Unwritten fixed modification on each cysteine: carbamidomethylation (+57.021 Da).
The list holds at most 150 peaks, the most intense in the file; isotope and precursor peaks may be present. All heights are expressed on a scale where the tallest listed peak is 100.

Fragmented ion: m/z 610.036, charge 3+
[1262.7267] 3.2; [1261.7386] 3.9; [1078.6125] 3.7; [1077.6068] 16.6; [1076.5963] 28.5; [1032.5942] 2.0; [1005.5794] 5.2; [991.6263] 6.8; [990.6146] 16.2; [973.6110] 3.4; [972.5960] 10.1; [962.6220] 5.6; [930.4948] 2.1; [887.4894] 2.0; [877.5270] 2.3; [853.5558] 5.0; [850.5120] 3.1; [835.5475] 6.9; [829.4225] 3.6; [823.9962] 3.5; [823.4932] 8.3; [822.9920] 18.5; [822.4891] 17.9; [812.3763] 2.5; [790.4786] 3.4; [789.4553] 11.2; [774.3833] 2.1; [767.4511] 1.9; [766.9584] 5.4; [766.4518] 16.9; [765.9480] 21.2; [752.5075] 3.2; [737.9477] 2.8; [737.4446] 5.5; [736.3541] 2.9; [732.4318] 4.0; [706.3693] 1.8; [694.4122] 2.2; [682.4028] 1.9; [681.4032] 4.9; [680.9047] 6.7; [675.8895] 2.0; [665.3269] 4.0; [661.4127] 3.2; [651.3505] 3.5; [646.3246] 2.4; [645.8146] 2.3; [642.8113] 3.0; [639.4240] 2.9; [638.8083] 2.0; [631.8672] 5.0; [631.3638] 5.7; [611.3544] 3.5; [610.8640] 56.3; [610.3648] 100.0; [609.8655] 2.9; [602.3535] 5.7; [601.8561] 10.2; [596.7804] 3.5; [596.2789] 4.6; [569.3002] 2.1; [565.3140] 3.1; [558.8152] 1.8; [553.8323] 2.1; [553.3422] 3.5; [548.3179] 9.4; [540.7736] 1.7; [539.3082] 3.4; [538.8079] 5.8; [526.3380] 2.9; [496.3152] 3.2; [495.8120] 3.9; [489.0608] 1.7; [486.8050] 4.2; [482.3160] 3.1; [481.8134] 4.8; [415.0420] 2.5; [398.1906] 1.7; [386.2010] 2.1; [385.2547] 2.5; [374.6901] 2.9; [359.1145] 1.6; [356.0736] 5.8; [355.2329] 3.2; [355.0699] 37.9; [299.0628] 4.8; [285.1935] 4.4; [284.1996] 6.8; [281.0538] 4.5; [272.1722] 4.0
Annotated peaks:
284.1996  ILG internal
285.1935  VGK internal
355.2329  b4
538.8079  y9²⁺
539.3082  y9²⁺+i
631.3638  y11²⁺
631.8672  y11²⁺+i
680.9047  y12²⁺
681.4032  y12²⁺+i
737.4446  y13²⁺
737.9477  y13²⁺+i
752.5075  b8
765.9480  y14²⁺
766.4518  y14²⁺+i
766.9584  y14²⁺+2i
822.4891  y15²⁺
822.9920  y15²⁺+i
823.4932  y15²⁺+2i
823.9962  y15²⁺+3i
850.5120  y7
1076.5963  y9
1077.6068  y9+i
1078.6125  y9+2i
1261.7386  y11
ID: AILGLVGKPESLIQYVK
ID confidence: fairly high, 90%
Modifications: none
Monoisotopic mass: 1827.0870 Da
Bonds covered: 7 of 16
Order not shown by the fragments: A1-I2, G7-K8, P9-E10, S11-K17

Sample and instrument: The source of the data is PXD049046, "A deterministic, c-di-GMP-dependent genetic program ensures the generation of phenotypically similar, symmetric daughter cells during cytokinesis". Material from Myxococcus xanthus was analysed. Conditions of this sample: material: cells; treatment: biotin 100 µM and cephalexin 35 µg/ml; time: 4 h; medium: 1% CTT liquid medium; extract: streptavidin enrichment of biotinylated proteins, on-bead tryptic digest. The digestion used trypsin. The peptide ions were fragmented by HCD; the mass spectrometer was Orbitrap Exploris 480.